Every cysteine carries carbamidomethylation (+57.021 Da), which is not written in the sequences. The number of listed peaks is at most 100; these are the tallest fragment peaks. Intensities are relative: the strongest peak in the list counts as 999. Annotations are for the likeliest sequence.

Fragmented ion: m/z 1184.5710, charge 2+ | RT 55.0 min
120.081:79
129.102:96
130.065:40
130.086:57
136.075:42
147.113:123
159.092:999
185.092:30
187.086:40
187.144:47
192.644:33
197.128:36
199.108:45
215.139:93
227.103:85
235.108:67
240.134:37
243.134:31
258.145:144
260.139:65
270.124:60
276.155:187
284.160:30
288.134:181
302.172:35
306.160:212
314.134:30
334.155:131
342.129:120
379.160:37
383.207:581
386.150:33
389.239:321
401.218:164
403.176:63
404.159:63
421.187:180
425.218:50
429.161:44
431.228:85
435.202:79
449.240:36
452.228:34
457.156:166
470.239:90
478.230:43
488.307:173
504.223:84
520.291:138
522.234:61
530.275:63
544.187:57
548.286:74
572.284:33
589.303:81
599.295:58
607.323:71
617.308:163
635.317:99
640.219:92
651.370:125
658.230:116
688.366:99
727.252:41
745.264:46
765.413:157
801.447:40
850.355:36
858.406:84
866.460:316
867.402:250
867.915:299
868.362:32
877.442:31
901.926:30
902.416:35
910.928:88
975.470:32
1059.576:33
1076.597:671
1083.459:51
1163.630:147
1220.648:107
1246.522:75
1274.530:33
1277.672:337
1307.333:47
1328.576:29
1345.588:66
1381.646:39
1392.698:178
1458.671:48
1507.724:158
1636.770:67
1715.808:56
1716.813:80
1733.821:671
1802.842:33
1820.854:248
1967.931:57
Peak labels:
159.092 imm. W
1076.597 y9+
1733.821 y16+
383.207 b3-H2O+
1277.672 y12+
389.239 y3+
866.460 y7+
1820.854 y17+
306.160 internal WF-CO
276.155 y2+
288.134 internal TW
421.187 internal WFS
1392.698 y13+
488.307 y4+
457.156 internal PEDD
401.218 b3+
617.308 b5-H2O+
1507.724 y14+
765.413 y6+
1163.630 y10+
258.145 y2-H2O+
520.291 a4+
334.155 internal WF
651.370 y5+
147.113 y1+
342.129 internal PED
1220.648 y11+
688.366 internal PITNYV
635.317 b5+
129.102 y1-H2O+
215.139 b2+
910.928 y17++
227.103 internal PE
858.406 y16-H2O++
1716.813 y16-H2O+ M+1
435.202 internal TWF
120.081 imm. F
548.286 b4+
607.323 a5+
235.108 internal FS
1636.770 y15+
260.139 internal TW-CO
403.176 internal WFS-H2O
530.275 b4-H2O+
522.234 internal TWFS
270.124 internal TW-H2O
130.086 y1-NH3+
1967.931 y18+
1715.808 y16-H2O+
187.144 a2+
199.108 internal PE-CO
429.161 internal SPED
478.230 internal TNYV
136.075 imm. Y
379.160 internal TNY
197.128 b2-H2O+
902.416 y17-NH3++
1274.530 b12-H2O+
1802.842 y17-H2O+
1059.576 y9-NH3+
243.134 internal IE
901.926 y17-H2O++
185.092 internal SP
314.134 internal SPE
Best match: LTWFSPEDDGGSPITNYVIEK
ID confidence: high, 99%
Elemental formula: C108H158N24O36; Theoretical neutral mass: 2367.1271 Da; Precursor error: +0.2 ppm; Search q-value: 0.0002; Observed mass: 2367.127 Da

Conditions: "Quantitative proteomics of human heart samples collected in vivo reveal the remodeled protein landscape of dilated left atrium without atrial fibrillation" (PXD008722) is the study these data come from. Taxon: Homo sapiens. Recorded for this sample: material: right atrium biopsy; clinical group: mitral valve regurgitation; fraction: 9. The proteins had been digested by trypsin. MS/MS on Q Exactive, fragmentation by HCD.